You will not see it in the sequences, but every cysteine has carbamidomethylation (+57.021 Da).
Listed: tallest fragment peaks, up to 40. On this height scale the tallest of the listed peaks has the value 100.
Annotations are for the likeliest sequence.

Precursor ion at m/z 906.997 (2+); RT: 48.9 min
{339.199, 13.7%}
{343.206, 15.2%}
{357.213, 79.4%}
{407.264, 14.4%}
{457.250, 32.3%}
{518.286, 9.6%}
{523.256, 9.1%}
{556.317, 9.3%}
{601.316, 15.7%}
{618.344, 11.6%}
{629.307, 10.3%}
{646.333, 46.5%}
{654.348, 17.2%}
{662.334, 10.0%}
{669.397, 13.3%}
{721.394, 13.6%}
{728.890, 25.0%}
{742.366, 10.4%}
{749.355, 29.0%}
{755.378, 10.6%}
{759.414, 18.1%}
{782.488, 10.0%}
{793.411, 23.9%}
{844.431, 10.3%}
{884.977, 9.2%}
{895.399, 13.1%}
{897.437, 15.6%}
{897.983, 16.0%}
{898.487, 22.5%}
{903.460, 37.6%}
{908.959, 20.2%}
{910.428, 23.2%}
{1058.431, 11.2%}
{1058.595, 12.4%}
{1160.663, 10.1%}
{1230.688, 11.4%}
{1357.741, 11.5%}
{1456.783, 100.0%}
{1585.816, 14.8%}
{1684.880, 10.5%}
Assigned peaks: 343.206 y3 +PAR, 457.250 y4 +N, 556.317 y5 +V, 669.397 y6 +L, 782.488 y7 +I, 1058.595 y9 +FE, 1230.688 y11 +AT, 1456.783 y13 +PE, 728.890 y13^2, 1585.816 y14 +E, 793.411 y14^2, 1684.880 y15 +V, 357.213 b3 +KVE, 654.348 b6 +PEA, 339.199 b3-18, 897.983 p-18^2, 898.487 p-17^2
Top hit: KVEPEATFEILVNPAR
Assignment confidence: 99%
Modifications: none
Monoisotopic mass: 1811.9781 Da
Bonds covered: 11 of 15
Measured neutral mass: 1811.979 Da
Residues whose order the peaks leave open: P4-E5, F8-E9, P14-R16

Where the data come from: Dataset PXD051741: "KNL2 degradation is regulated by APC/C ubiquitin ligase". The sample was prepared from Arabidopsis thaliana. Experimental condition: extract: IgG bead affinity purification, in-gel tryptic digest. Peptides were produced with trypsin as the protease. Acquisition instrument: maXis.